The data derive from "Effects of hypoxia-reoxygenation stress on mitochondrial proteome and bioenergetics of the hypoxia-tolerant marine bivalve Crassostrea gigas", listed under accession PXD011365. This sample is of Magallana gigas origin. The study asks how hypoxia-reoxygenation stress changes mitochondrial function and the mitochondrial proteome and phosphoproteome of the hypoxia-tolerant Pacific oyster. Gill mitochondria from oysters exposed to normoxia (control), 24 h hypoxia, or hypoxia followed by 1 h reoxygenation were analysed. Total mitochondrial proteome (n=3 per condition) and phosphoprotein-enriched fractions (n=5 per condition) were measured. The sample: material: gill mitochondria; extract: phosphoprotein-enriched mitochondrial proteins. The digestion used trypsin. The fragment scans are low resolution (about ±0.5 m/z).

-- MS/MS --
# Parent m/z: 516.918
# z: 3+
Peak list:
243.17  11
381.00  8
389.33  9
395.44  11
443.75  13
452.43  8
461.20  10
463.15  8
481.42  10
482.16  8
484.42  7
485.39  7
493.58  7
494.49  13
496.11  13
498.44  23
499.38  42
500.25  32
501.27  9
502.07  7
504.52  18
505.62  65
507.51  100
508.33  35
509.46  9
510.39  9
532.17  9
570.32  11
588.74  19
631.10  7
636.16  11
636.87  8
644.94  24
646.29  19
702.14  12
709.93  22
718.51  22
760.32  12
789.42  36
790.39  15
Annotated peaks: 646.29 -> y5, 760.32 -> y6 +N, 381.00 -> y6^2+, 644.94 -> y10^2+, 718.51 -> y11^2+ +F, 532.17 -> b4, 789.42 -> b6 +EQ, 395.44 -> b6^2+, 452.43 -> b7^2+ +N, 702.14 -> b11^2+, 499.38 -> y4-18, 243.17 -> b2-18, 389.33 -> y3 or a3, 790.39 -> b6 isotope
Match: IFRDEQNEQNQK [0.99]
Modified residues: none
Elemental formula: C64H101N21O24
Monoisotopic mass: 1547.7328 Da
Explained intensity: 33%
Precursor neutral mass: 1547.732 Da